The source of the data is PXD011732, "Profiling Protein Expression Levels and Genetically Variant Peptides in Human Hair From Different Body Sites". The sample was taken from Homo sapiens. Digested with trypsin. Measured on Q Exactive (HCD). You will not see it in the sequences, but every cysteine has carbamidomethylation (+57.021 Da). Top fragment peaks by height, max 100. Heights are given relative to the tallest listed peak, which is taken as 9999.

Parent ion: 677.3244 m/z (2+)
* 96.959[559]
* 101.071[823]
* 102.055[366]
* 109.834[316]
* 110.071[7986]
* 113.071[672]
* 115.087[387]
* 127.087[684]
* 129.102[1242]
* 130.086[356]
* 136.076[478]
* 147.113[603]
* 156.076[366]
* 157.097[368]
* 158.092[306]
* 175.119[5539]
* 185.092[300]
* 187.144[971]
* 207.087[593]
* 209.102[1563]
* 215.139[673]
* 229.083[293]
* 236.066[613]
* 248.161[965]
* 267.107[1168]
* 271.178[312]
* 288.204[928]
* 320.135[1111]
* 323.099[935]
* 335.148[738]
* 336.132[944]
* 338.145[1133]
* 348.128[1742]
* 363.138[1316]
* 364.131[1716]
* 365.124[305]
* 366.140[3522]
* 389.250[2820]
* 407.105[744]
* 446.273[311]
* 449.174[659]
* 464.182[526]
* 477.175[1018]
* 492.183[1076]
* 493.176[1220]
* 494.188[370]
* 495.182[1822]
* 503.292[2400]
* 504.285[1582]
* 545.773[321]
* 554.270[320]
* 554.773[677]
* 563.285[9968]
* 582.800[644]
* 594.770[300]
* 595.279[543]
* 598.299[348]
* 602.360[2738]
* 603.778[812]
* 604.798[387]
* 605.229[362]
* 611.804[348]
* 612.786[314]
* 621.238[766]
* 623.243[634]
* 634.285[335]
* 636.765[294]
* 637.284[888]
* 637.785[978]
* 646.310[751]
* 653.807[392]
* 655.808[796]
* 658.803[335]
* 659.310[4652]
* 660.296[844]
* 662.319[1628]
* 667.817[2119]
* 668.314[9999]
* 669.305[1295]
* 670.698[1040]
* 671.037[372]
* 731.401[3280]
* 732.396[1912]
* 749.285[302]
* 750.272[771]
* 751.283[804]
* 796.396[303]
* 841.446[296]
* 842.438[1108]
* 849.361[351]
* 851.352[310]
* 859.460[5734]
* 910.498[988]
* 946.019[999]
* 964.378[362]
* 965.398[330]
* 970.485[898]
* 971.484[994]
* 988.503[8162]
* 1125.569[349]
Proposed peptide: (+26.02)-SNHEEEVNTLR
Conf.: 0.85
Other possibilities: something unlisted 0.15
Monoisotopic mass: 1352.6321 Da
Error: +1.6 ppm
Backbone bonds with an ion: 6 of 10
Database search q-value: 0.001
Measured neutral mass: 1352.634 Da
Order not shown by the fragments: S1-E5
Fragment ions: 102.055 (Imm-E) | 110.071 (Imm-H) | 158.092 (y1-NH3) | 175.119 (y1) | 271.178 (y2-NH3) | 288.204 (y2) | 348.128 (b3-NH3) | 389.250 (y3) | 477.175 (b4-NH3) | 503.292 (y4) | 554.773 (y9-H2O++) | 602.360 (y5) | 605.229 (b5-H2O) | 623.243 (b5) | 668.314 (precursor-H2O++) | 731.401 (y6) | 842.438 (y7-H2O) | 851.352 (b7) | 965.398 (b8) | 971.484 (y8-H2O)